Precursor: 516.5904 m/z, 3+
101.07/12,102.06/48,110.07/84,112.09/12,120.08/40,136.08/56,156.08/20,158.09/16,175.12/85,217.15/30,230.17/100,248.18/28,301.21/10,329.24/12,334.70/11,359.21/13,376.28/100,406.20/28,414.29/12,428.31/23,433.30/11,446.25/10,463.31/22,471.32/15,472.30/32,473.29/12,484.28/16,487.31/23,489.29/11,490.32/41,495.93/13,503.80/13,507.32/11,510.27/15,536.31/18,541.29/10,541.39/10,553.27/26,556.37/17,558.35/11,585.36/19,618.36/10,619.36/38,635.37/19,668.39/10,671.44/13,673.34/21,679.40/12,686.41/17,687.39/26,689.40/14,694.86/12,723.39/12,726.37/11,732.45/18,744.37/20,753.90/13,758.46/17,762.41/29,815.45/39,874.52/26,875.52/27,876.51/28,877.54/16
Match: (+229.16)-ELYSSGEFSSGR
Estimated probability: 99%
Precursor error: +1.8 ppm; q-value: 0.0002
Ion assignments:
102.06,imm E
112.09,imm R-NH3
120.08,imm F
136.08,imm Y
158.09,y1-NH3
175.12,y1
230.17,tag ion
359.21,b1
406.20,y4
472.30,b2
553.27,y5
635.37,b3
Probable second peptide in the scan: (+229.16)-AIGNTELENK(+229.16), 3+, precursor 516.30. Ions: y1 376.28, b2 414.29, b3 471.32, y2 490.32, b4 585.36, y3 619.36, b6 815.45

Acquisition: Sample origin: Rattus norvegicus. Cleavage enzyme: trypsin. Spectra from Q Exactive HF, fragmentation method HCD.